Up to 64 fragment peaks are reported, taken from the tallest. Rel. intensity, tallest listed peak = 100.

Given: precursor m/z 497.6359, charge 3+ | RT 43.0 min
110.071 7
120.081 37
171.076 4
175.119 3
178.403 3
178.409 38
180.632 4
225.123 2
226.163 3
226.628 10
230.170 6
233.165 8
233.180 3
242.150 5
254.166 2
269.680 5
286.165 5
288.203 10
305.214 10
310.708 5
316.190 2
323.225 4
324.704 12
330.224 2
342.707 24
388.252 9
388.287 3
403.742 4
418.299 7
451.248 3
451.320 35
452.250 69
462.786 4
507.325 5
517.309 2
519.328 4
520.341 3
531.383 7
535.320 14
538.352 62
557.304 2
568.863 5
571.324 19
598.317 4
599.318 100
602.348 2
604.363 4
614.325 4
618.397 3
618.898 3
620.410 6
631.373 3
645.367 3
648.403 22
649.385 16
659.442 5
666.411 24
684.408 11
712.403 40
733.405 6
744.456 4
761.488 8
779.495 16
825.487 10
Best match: [TMTpro]-M[Oxidation]FILQSK[TMTpro]
Conf.: tentative, 50%
Alternatives: [TMTpro]-M[Oxidation]FLIQSK[TMTpro] [tentative, 50%]
Neutral mass: 1489.886 Da
Matched peaks (best match): 120.081 -> imm. F | 226.163 -> y1++ | 242.150 -> int LQ | 269.680 -> y2++ | 305.214 -> tag ion | 324.704 -> y3-H2O++ | 451.320 -> y1 | 452.250 -> b1 | 520.341 -> y2-H2O | 535.320 -> b2-CH4SO | 538.352 -> y2 | 571.324 -> a2 | 599.318 -> b2 | 648.403 -> y3-H2O | 649.385 -> y3-NH3 | 666.411 -> y3 | 684.408 -> a3 | 712.403 -> b3 | 761.488 -> y4-H2O | 779.495 -> y4 | 825.487 -> b4

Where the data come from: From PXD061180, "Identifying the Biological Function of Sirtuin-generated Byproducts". The biological material was derived from Homo sapiens. Sample details: strain: HCT116; material: cell lysate; extract: soluble fraction after 48-58 °C heat gradient; multiplexed treatments: water control, O-acetyl-ADP-ribose, ADP-ribose, nicotinamide, NAD, AMP (1 mM each). The protease here was trypsin. These are HCD spectra acquired on Orbitrap Fusion Lumos.